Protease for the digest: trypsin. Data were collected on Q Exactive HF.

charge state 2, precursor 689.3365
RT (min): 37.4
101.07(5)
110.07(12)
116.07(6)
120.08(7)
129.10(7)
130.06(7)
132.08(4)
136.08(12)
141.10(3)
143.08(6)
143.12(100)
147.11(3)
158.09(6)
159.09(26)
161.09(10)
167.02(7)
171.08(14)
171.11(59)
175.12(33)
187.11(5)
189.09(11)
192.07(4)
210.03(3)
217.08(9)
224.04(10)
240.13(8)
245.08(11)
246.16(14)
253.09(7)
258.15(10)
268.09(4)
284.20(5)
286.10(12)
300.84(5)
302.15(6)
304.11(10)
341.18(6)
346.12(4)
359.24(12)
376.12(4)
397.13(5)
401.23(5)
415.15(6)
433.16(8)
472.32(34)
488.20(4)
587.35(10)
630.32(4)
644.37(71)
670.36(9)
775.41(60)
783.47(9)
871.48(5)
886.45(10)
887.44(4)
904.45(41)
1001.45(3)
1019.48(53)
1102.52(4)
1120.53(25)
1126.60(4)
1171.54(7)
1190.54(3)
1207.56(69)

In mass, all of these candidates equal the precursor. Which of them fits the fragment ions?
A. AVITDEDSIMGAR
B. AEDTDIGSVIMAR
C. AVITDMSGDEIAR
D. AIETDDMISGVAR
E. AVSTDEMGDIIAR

Best fit: E
Matched fragment ions of the b and y series: 5 for A, 2 for B, 6 for C, 2 for D and 13 for E.

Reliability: 0.99
Peak identities:
a2	143.12
y1-NH3	158.09
int ST-CO	161.09
int ST-H2O	171.08
b2	171.11
y1	175.12
int VS	187.11
int ST	189.09
int TD	217.08
b3-H2O	240.13
int DE	245.08
y2	246.16
b3	258.15
int STD-H2O	286.10
int STD	304.11
b4-H2O	341.18
int TDE	346.12
y3	359.24
int DEM	376.12
int STDE	433.16
y4	472.32
y5	587.35
y6	644.37
y7	775.41
y8-H2O	886.45
y8	904.45
y9	1019.48
y10-H2O	1102.52
y10	1120.53
y11	1207.56